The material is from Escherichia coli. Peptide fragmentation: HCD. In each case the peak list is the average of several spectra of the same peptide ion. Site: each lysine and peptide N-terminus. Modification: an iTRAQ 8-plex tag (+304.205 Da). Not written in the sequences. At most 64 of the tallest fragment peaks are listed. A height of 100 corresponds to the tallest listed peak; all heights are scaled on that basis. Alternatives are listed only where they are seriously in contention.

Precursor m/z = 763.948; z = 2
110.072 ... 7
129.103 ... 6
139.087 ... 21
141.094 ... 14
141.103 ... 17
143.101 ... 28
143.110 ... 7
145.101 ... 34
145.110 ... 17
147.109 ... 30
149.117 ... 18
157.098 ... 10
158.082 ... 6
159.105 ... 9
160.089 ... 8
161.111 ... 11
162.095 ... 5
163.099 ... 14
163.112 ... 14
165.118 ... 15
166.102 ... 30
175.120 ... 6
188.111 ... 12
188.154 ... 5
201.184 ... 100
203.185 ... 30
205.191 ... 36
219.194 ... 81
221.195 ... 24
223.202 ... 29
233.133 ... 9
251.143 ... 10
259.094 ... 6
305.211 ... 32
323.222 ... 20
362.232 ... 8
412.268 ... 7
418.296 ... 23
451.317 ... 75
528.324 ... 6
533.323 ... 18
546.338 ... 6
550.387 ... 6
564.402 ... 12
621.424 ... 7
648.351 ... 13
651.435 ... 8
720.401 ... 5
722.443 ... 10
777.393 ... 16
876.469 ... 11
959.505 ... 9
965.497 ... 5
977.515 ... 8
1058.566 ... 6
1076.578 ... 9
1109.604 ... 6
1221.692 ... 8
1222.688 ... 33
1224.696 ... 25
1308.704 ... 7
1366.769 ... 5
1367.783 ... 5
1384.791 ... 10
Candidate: IDDEVTVK
Chance of being right: 99%
Other possibilities: nothing close
Monoisotopic mass: 1525.8813 Da
Cleavages seen: 7 of 7
Annotated peaks: 305.211 = whole tag, 418.296 = b1+, 451.317 = y1+, 533.323 = b2+, 550.387 = y2+, 648.351 = b3+, 651.435 = y3+, 777.393 = b4+, 876.469 = b5+, 959.505 = b6-H2O+, 977.515 = b6+, 1058.566 = b7-H2O+, 1076.578 = b7+, 1109.604 = y7+